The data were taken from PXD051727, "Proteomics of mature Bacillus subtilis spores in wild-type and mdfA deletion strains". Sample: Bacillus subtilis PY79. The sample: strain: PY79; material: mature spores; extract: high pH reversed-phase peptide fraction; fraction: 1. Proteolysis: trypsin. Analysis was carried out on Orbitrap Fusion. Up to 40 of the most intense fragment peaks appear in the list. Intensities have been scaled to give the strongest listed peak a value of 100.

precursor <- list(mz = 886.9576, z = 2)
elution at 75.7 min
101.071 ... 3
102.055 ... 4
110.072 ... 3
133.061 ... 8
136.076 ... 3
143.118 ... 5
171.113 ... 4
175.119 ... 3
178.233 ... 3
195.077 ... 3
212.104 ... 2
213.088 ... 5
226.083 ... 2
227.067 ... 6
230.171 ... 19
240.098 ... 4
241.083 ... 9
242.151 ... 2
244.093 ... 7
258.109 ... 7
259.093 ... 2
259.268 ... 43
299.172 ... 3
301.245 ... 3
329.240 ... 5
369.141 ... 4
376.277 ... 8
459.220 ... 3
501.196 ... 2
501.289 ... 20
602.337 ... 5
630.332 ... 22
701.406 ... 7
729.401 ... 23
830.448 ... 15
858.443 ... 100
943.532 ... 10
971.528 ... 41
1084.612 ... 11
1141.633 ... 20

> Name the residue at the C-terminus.
N (asparagine).

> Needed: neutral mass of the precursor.
It comes to 1771.901 Da, via (m/z − 1.00728) × 2.

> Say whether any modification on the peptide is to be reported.
Yes; a TMT 6/10/11-plex tag on the N-terminus.

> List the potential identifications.
(tmt)-VGDEVEIIGLQEEN
Match confidence: secure, 99%

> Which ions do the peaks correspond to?
133.061 y1; 329.240 b1; 501.289 b3; 630.332 b4; 729.401 b5; 858.443 b6; 971.528 b7; 1084.612 b8; 1141.633 b9; 244.093 y2-18; 501.196 y4-18; 301.245 a1; 602.337 a4; 701.406 a5; 830.448 a6; 943.532 a7; 143.118 internal IG-28; 171.113 internal IG; 240.098 internal QE-18; 241.083 internal EE-18; 242.151 internal LQ; 258.109 internal QE; 259.093 internal EE; 299.172 internal GLQ; 101.071 immonium Q; 102.055 immonium E; 230.171 cleaved tag